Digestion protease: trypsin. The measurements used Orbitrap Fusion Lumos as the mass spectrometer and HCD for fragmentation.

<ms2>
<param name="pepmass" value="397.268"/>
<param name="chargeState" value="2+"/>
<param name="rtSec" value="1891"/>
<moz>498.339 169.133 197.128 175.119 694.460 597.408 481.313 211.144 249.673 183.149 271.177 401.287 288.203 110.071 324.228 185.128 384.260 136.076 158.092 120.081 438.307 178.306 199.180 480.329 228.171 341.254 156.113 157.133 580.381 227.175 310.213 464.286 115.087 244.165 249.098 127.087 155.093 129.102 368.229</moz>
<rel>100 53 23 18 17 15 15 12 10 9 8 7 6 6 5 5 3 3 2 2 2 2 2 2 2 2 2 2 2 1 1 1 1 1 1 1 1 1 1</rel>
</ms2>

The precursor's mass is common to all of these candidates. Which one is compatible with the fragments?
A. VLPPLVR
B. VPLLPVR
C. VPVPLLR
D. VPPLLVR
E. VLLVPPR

Best fit: C
The b and y ions that match come to 3 for A, 5 for B, 8 for C, 4 for D and 2 for E.

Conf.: 99%
Explained peaks: [(498.339, "y(4)"), (169.133, "a(2)"), (197.128, "b(2)"), (175.119, "y(1)"), (694.460, "y(6)"), (597.408, "y(5)"), (481.313, "y(4)-NH3"), (211.144, "int(PL)"), (249.673, "y(4)++"), (183.149, "int(PL-CO)"), (271.177, "y(2)-NH3"), (401.287, "y(3)"), (288.203, "y(2)"), (324.228, "int(PLL)"), (384.260, "y(3)-NH3"), (158.092, "y(1)-NH3"), (199.180, "int(LL-CO)"), (480.329, "y(4)-H2O"), (580.381, "y(5)-NH3"), (227.175, "int(LL)"), (310.213, "int(VPL)")]